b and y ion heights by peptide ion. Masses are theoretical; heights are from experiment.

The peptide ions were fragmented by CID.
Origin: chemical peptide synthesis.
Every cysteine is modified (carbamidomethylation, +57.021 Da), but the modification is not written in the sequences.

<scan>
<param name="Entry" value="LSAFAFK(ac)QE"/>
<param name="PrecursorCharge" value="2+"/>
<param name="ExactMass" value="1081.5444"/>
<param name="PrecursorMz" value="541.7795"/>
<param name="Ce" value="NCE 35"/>
<mz_array>272.160 276.119 297.150 406.203 419.229 441.721 446.225 468.253 485.237 490.266 593.293 637.334 664.330 807.440 811.398 935.499 969.468</mz_array>
<intensity_array>10 90 20 10 140 20 999 60 90 380 450 849 190 200 40 120 20</intensity_array>
<annotation>"b3" "y2" "y4²⁺" "y6²⁺" "b4" "y7²⁺" "y3" "b8²⁺" "y8²⁺" "b5" "y4" "b6" "y5" "b7" "y6" "b8" "y8"</annotation>
</scan>

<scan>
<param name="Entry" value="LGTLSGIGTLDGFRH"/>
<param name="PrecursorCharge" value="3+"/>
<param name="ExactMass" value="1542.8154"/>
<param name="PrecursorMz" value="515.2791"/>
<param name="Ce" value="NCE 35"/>
<mz_array>258.638 272.160 316.151 372.693 451.728 459.246 472.277 536.780 580.296 631.295 636.838 687.362 694.880 715.873</mz_array>
<intensity_array>121 30 61 30 91 121 242 212 999 151 151 303 61 363</intensity_array>
<annotation>"y4²⁺" "b3" "y5²⁺" "y6²⁺" "y8²⁺" "y3" "b5" "y10²⁺" "y11²⁺" "y5" "y12²⁺" "y13²⁺" "b14²⁺" "y14²⁺"</annotation>
</scan>

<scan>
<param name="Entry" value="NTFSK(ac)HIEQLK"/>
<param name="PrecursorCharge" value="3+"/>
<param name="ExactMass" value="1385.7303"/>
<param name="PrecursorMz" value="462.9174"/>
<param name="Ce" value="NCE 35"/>
<mz_array>216.098 363.166 384.224 469.277 512.793 517.298 586.327 620.820 630.382 636.851</mz_array>
<intensity_array>80 20 20 10 210 20 999 10 30 40</intensity_array>
<annotation>"b2" "b3" "y6²⁺" "y7²⁺" "y8²⁺" "y4" "y9²⁺" "b10²⁺" "y5" "y10²⁺"</annotation>
</scan>

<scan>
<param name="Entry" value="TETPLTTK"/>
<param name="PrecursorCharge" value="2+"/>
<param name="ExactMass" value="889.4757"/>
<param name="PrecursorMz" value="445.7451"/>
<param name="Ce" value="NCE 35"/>
<mz_array>231.098 248.160 330.700 332.145 349.208 429.198 462.292 542.282 559.345 643.330 660.393</mz_array>
<intensity_array>460 20 30 180 30 20 10 20 390 30 999</intensity_array>
<annotation>"b2" "y2" "y6²⁺" "b3" "y3" "b4" "y4" "b5" "y5" "b6" "y6"</annotation>
</scan>

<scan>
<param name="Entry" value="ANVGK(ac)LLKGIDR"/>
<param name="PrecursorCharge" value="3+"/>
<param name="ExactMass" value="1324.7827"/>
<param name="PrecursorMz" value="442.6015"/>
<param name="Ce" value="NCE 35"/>
<mz_array>175.119 186.087 285.156 290.146 294.677 313.187 342.177 351.219 369.729 403.230 407.761 433.777 460.251 462.287 492.814 512.283 521.324 570.859 576.343 625.367 627.880 738.451</mz_array>
<intensity_array>60 250 130 10 110 20 10 60 20 30 80 230 210 10 140 40 819 999 60 20 90 60</intensity_array>
<annotation>"y1" "b2" "b3" "y2" "y5²⁺" "b6²⁺" "b4" "y6²⁺" "b7²⁺" "y3" "y7²⁺" "b8²⁺" "y4" "b9²⁺" "y8²⁺" "b5" "y9²⁺" "y10²⁺" "b11²⁺" "b6" "y11²⁺" "b7"</annotation>
</scan>

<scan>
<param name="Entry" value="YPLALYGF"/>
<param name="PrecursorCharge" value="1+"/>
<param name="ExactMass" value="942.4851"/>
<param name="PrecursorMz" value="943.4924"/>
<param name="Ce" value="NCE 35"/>
<mz_array>374.207 386.171 445.245 499.255 558.329 570.292 683.376 721.392 778.413 780.429</mz_array>
<intensity_array>50 50 220 30 679 60 20 999 420 90</intensity_array>
<annotation>"b3" "y3" "b4" "y4" "b5" "y5" "y6" "b6" "b7" "y7"</annotation>
</scan>

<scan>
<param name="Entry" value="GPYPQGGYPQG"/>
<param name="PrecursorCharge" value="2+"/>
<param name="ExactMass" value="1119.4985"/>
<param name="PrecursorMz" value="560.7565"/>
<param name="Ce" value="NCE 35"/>
<mz_array>204.098 301.151 318.145 415.198 464.214 521.235 543.256 578.257 600.278 657.299 706.315 803.368 820.362 917.415</mz_array>
<intensity_array>20 719 130 30 120 70 789 290 40 120 30 320 999 100</intensity_array>
<annotation>"y2" "y3" "b3" "b4" "y4" "y5" "b5" "y6" "b6" "b7" "y7" "y8" "b8" "b9"</annotation>
</scan>